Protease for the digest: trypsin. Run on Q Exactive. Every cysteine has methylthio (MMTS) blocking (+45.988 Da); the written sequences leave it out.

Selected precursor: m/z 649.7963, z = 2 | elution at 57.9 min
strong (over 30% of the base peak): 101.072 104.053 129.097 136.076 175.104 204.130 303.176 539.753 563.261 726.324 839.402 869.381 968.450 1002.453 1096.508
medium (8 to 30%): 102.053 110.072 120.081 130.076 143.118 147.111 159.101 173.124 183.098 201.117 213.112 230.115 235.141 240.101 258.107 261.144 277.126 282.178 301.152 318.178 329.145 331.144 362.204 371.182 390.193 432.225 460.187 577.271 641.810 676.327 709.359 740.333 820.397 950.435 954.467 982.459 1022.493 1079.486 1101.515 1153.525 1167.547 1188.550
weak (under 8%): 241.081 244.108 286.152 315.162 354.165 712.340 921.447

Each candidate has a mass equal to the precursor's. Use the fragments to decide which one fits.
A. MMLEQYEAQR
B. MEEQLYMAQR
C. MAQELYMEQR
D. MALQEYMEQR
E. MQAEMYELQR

C
Tally of matched b and y ions: 2 for A, 2 for B, 10 for C, 6 for D and 6 for E.

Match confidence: 99%
Peak assignments:
303.176  y2
432.225  y3
563.261  y4
726.324  y5
839.402  y6
968.450  y7
1096.508  y8
1167.547  y9
331.144  b3
460.187  b4
286.152  y2-NH3
950.435  y7-H2O
1079.486  y8-NH3
539.753  y8-H2O^2+
230.115  internal QE-CO
258.107  internal QE
329.145  internal AQE
101.072  imm(Q)
104.053  imm(M)
136.076  imm(Y)